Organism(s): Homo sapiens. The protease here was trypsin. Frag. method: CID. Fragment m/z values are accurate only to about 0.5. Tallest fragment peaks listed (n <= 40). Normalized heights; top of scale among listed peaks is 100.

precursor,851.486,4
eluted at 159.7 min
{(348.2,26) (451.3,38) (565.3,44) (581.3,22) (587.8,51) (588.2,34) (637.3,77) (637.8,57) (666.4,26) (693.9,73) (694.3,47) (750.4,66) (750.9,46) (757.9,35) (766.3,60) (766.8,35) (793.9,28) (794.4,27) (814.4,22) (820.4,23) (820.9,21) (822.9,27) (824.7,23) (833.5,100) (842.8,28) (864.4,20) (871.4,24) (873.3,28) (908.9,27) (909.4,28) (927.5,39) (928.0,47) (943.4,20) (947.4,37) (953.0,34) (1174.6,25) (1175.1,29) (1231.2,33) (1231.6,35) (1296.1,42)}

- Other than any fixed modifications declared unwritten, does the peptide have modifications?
  Yes, as follows: a TMTpro tag on the N-terminus, oxidation on M22 and a TMTpro tag on K25.

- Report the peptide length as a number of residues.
  The peptide has 25 residues.

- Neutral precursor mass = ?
  3401.915 Da, the result of (m/z minus 1.00728) times 4.

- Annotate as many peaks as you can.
  m/z 451.3: y1
m/z 565.3: y2
m/z 581.3: b2
m/z 666.4: y3
m/z 766.3: y10++
m/z 793.9: b12++
m/z 820.4: b13-H2O++
m/z 822.9: y11++
m/z 864.4: y12-H2O++
m/z 873.3: y12++
m/z 908.9: y13++
m/z 943.4: y14-H2O++
m/z 947.4: b6
m/z 953.0: y14++
m/z 1175.1: b19++
m/z 1231.6: b20++
m/z 1296.1: b21++

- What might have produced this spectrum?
  [+304.2071]-YLPPATQVVLISATLPHEILEM[+15.9949]TNK[+304.2071] (99%)

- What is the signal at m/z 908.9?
  For m/z 908.9, the assignment is y13++: the last 13 residues (ATLPHEILEMTNK), charge 2+.

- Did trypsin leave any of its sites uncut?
  None present.

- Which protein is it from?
  Eukaryotic initiation factor 4A-III (EIF4A3, P38919), residues 207 to 231.